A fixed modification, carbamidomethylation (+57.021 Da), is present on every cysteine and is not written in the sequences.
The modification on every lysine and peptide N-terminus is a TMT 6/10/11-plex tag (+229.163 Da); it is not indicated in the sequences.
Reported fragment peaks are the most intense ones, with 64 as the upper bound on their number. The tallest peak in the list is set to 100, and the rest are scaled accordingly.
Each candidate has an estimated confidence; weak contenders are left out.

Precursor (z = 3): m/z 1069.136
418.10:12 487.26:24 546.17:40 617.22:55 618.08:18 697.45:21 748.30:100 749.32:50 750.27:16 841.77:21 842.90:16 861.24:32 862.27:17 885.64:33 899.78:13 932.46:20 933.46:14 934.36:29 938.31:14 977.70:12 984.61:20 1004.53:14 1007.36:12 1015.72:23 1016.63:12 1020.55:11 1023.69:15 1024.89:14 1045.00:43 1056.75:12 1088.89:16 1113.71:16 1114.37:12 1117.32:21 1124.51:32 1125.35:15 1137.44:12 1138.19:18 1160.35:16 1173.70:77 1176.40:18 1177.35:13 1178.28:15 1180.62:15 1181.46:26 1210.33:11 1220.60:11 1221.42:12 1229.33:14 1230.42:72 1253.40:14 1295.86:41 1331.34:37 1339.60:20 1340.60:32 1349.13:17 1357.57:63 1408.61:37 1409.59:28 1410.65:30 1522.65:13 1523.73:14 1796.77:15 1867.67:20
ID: QEPLGS[+79.9663]DSEGVNCLAYDEAIMAQQDR [75%] or QEPLGSDS[+79.9663]EGVNCLAYDEAIMAQQDR [20%]
The peaks do not settle the modification site.
Protein match: Ubiquitin thioesterase OTUB1 (OTUB1, Q96FW1) | Location: 11-36 | Protein's organism: Homo sapiens
Interpreted peaks for the leading candidate:
ion	m/z
y3	418.10
y4	546.17
y5	617.22
y6	748.30
y7	861.24
y8	932.46
y10	1176.40
y11	1339.60
y12	1410.65
y13	1523.73
y15 2+	899.78
y17 2+	977.70
b2	487.26
b4	697.45
b11	1408.61
b12	1522.65
b13 2+	841.77
b15 2+	934.36
b16 2+	1015.72
b18 2+	1137.44
b20 2+	1229.33
b7-H3PO4	938.31
b18-H3PO4 2+	1088.89
b20-H3PO4 2+	1180.62
b20-H2O 2+	1220.60
y5 13C	618.08
y6 13C	749.32
y7 13C	862.27
y8 13C	933.46
y10 13C	1177.35

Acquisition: This one is from Homo sapiens. Sample details: strain: HEK293T; material: cells; extract: phosphopeptide enrichment (Fe-NTA); fraction: 3. Digested with trypsin. Setup: Orbitrap Fusion Lumos, CID. The fragment scans are low resolution (about ±0.5 m/z).